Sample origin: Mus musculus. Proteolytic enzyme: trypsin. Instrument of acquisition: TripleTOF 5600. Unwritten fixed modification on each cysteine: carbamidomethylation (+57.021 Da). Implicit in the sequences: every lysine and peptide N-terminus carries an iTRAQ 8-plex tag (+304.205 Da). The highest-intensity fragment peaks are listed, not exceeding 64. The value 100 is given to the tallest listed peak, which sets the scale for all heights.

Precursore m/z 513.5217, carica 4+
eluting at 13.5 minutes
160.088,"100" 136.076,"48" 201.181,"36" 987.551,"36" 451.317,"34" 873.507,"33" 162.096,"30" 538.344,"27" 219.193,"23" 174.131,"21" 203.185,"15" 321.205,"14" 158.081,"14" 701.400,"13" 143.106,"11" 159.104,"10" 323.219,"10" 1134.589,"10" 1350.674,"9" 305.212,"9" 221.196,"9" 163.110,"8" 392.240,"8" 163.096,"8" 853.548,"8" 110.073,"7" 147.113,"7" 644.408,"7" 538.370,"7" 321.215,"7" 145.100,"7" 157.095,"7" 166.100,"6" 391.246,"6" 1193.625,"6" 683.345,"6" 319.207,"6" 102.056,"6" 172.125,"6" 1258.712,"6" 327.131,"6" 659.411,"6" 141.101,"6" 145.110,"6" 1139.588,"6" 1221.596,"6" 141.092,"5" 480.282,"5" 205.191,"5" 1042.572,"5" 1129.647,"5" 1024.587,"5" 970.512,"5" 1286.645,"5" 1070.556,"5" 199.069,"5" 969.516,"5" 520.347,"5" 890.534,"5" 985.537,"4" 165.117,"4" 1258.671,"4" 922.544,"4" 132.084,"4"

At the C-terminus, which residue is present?
Residue: lysine (K).

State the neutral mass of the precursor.
Take the m/z, subtract 1.00728, multiply what remains by 4, and you get 2050.058 Da.

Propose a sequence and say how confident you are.
SIRPDNM(ox)SEYSK
Estimated confidence: confident, 99%

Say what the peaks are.
451.317 → y1+
538.344 → y2+
701.400 → y3+
392.240 → b1+
873.507 → b5+
987.551 → b6+
1134.589 → b7+
1221.596 → b8+
1350.674 → b9+
520.347 → y2-H2O+
644.408 → b3-NH3+
970.512 → b6-NH3+
1193.625 → a8+
327.131 → internal PDN
102.056 → immonium E
136.076 → immonium Y
305.212 → tag ion